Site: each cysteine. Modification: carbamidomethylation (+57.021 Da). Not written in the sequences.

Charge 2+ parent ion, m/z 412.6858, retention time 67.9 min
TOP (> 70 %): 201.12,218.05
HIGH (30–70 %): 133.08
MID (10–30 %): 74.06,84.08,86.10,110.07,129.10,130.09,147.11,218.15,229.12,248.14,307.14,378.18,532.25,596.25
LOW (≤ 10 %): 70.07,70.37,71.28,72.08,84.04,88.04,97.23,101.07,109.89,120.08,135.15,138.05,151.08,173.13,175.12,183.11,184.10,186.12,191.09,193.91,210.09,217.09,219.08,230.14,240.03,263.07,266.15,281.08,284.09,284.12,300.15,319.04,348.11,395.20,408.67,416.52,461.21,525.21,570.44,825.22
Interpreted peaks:
84.08: immonium K-NH3
86.10: immonium L/I
88.04: a1+
129.10: y1-H2O+
130.09: y1-NH3+
147.11: y1+
201.12: a2+
229.12: b2+
300.15: b3+
307.14: y2+
378.18: y3+
461.21: y4-CH4SO+
525.21: y4+
532.25: y5-CH4SO+
596.25: y5+
Candidate: DLAM(+15.99)ACK - 99%
Calculated monoisotopic mass: 823.3568 Da
Mass error: +0.3 ppm
Species: Danio rerio

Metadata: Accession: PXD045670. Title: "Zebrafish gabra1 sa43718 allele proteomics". The sample was taken from Danio rerio. Digestion enzyme: trypsin. The mass spectrometer used for acquisition was Q Exactive.